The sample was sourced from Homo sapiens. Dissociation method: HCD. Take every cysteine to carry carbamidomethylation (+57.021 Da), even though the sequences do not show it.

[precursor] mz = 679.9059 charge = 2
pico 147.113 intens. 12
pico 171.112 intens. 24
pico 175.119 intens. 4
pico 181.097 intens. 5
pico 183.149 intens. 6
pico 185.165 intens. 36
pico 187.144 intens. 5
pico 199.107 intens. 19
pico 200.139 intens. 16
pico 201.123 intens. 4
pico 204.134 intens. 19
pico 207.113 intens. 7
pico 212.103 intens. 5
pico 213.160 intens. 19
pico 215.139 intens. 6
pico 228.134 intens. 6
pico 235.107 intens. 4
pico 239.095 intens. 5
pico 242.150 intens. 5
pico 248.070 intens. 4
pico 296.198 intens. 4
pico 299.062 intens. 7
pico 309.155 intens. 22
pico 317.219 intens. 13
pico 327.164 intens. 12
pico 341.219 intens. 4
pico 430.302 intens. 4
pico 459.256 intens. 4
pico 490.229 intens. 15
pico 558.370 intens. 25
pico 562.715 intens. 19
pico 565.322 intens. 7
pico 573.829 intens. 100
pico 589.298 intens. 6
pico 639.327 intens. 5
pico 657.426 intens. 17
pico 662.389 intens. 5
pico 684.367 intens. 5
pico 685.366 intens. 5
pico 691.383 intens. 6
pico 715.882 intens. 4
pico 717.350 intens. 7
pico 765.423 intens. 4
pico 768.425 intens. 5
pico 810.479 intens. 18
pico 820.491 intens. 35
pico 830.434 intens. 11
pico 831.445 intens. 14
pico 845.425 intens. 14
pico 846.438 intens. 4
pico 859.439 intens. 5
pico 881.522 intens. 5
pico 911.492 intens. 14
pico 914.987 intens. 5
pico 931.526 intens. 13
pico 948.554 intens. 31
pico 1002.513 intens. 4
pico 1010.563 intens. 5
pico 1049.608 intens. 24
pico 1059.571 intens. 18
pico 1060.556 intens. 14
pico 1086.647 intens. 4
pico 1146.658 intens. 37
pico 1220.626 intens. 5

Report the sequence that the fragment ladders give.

Precursor m/z = 679.9059, charge = 2+, neutral mass = 1357.797 Da.

The y ladder begins at 19.018 (water plus a proton) and is read from the C-terminus:
y1 147.113: +128.095 = K
y2 204.134: +57.021 = G
y3 317.219: +113.085 = L/I
y4 430.302: +113.083 = L/I
y? 657.426: +227.124 = a gap consistent with A + R, or L/I + N, or Q + V
y? 820.491: +163.065 = Y
y? 948.554: +128.063 = Q
y? 1049.608: +101.054 = T
y? 1146.658: +97.050 = P
The last y ion falls 212.15 short of MH+, which corresponds to a gap consistent with L/I + V

Putting the steps together: <212.15>PTQY<227.124>LLGK. This is not a full sequence. Each L may be isoleucine.

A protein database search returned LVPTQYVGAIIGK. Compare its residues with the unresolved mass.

The gap of 212.15 is LV, calculated 212.152.
The gap of 227.124 is VGA, calculated 227.127.
Peptide mass: 1357.797 Da (calculated).

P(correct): 99%
Matched peaks: {"y1": 147.113, "internal IG": 171.112, "internal PT-H2O": 181.097, "a2": 185.165, "internal PT": 199.107, "y2": 204.134, "b2": 213.160, "internal VGA": 228.134, "internal GAI": 242.150, "internal PTQ-H2O": 309.155, "y3": 317.219, "internal PTQ": 327.164, "internal VGAI": 341.219, "y4": 430.302, "internal PTQY": 490.229, "y11-NH3++": 565.322, "y11++": 573.829, "internal PTQYV": 589.298, "y7": 657.426, "b6-H2O": 684.367, "y8": 820.491, "b9-H2O": 911.492, "y9-NH3": 931.526, "y9": 948.554, "y10": 1049.608, "y11": 1146.658}